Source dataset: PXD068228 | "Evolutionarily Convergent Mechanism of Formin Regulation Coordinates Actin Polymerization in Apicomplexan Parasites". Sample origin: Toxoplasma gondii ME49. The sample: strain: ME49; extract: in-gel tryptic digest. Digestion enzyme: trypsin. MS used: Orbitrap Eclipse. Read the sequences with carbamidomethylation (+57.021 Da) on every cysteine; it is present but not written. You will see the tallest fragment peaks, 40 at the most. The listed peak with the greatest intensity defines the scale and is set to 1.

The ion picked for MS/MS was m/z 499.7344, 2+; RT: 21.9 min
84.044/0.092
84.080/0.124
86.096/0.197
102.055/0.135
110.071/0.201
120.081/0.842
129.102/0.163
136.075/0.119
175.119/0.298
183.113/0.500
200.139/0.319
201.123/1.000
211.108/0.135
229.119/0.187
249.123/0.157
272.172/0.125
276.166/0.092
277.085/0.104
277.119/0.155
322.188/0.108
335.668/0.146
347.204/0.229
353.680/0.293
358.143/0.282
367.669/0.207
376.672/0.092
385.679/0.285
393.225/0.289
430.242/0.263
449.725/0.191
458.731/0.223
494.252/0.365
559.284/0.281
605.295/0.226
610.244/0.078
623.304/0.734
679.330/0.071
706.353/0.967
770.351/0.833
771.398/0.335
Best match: EVM[Oxidation]ETAFR
Confidence: 99%
Elemental formula: C42H67N11O15S
Precursor error: +0.4 ppm
Matched intensity: 52%
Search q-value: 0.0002
Protein's organism: Toxoplasma gondii
Observed mass: 997.454 Da
Order taken from the database: E1-V2, M3-T5
Ion assignments: 175.12 -> y1 +R, 322.19 -> y2 +F, 393.23 -> y3 +A, 770.35 -> y6 +M[Oxidation]ET, 385.68 -> y6²⁺, 229.12 -> b2 +EV, 706.35 -> y6-CH4SO, 353.68 -> y6-CH4SO²⁺, 376.67 -> y6-H2O²⁺, 211.11 -> b2-H2O, 358.14 -> b3-H2O, 102.06 -> a1, 201.12 -> a2, 277.09 -> internal M[Oxidation]E, 84.04 -> imm. E-H2O, 120.08 -> imm. F